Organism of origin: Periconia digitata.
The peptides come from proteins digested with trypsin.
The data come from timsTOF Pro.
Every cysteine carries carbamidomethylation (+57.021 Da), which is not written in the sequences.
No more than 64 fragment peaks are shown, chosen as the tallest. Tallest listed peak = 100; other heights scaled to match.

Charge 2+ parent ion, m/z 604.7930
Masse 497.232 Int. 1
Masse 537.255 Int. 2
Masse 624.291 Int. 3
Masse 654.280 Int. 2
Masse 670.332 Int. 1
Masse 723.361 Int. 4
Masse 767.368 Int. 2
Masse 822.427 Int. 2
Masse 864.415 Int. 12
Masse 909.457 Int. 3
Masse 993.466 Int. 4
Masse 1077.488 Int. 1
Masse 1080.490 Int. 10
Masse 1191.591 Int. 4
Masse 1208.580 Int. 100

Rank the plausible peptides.
KSEPIDYSGGR (confidence 99%)

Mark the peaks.
y6 (654.280), y7 (767.368), y8 (864.415), y9 (993.466), y9++ (497.232), y10 (1080.490), b6 (670.332), precursor (1208.580)
Probably mixed in: TAESVVSSSSTR (2+, m/z 605.79): y6 (624.291), y7 (723.361), y8 (822.427), y9 (909.457)